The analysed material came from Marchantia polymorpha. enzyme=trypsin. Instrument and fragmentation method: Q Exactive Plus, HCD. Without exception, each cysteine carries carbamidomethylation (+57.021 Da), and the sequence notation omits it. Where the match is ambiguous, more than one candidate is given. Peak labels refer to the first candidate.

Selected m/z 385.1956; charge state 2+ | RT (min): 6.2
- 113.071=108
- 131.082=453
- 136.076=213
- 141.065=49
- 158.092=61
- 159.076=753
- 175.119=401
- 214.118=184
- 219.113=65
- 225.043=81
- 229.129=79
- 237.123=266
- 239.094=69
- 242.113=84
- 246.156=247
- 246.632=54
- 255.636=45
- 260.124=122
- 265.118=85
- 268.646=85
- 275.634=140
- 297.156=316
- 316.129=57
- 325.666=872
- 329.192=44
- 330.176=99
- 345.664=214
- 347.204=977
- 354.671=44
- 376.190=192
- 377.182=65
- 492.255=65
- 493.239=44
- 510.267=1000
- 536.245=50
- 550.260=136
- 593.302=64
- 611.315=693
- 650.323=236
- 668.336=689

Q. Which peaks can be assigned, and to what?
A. y1 (175.119), y2 (246.156), y3 (347.204), y4 (510.267), y4++ (255.636), y5 (611.315), y6 (668.336), b2 (159.076), b3 (260.124), y1-NH3 (158.092), y2-NH3 (229.129), y3-H2O (329.192), y3-NH3 (330.176), y4-H2O (492.255), y4-NH3 (493.239), y4-H2O++ (246.632), y5-H2O (593.302), y5-H2O++ (297.156), y6-H2O (650.323), y6-H2O++ (325.666), b2-H2O (141.065), b3-H2O (242.113), a2 (131.082), prec-H2O++ (376.190), internal TY-CO (237.123), internal TY (265.118), imm Y (136.076)

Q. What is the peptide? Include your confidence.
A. TGTYTAR 99%